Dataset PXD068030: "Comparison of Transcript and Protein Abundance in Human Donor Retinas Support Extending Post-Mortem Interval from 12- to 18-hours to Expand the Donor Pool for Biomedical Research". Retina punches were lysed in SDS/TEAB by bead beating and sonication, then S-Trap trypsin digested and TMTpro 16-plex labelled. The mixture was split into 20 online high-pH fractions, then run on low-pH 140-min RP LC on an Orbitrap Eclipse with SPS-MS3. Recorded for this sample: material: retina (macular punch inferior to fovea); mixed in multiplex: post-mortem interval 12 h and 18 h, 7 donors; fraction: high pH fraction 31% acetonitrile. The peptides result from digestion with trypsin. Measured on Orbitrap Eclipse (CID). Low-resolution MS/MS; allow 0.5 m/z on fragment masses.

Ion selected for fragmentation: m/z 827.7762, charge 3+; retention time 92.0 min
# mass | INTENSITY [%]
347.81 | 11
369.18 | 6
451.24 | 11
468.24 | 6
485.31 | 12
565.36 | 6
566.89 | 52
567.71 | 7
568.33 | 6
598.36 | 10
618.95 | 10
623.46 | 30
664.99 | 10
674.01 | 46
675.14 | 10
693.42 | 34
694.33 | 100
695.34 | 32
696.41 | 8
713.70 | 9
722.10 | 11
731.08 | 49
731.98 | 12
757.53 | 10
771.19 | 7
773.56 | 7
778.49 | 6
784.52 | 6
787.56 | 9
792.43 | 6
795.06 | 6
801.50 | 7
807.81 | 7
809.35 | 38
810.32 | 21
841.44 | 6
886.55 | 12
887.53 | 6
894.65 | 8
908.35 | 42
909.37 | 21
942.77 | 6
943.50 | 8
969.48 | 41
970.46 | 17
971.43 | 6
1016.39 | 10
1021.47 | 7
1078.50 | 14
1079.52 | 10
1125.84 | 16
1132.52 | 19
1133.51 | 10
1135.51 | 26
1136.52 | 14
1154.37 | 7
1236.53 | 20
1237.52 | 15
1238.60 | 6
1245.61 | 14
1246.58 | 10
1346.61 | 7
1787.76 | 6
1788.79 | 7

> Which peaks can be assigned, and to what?
y6 or b3 at 694.33, b6 2+ at 566.89, b10 2+ at 731.08, b8 2+ at 674.01, y8 at 908.35, b5 at 969.48, y7 at 809.35, b9-H2O 2+ at 693.42, b7 2+ at 623.46, y11 at 1135.51, y7 isotope at 810.32, y8 isotope at 909.37, y12 at 1236.53, b6 at 1132.52, b5 isotope at 970.46, b17 2+ at 1125.84, y12 isotope at 1237.52, y10 at 1078.50, b7 at 1245.61, y11 isotope at 1136.52, b5 2+ at 485.31, y6 2+ or b3 2+ at 347.81, b10-H2O 2+ at 722.10, y10 isotope at 1079.52, y12 2+ at 618.95, b7 isotope at 1246.58, b6 isotope at 1133.51, b11 2+ at 787.56, b8 at 1346.61, b18 2+ at 1154.37, y9 at 1021.47, y3 at 369.18, b2 at 565.36, y11 2+ at 568.33, y4 at 468.24, b11-H2O 2+ at 778.49, b4 at 841.44

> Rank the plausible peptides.
#1 (tmtpro)-FLEFQYLTGGLVDPEVHGR (very strong)

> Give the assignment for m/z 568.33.
m/z 568.33 is y11 2+: the last 11 residues (GGLVDPEVHGR), charge 2+.

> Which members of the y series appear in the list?
y3, y4, y7, y8, y9, y10, y11 and y12.

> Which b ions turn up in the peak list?
b2, b4, b5, b6, b7, b8, b10, b11, b17 and b18.

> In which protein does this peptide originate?
Desmoplakin (DSP, P15924), residues 2726 to 2744.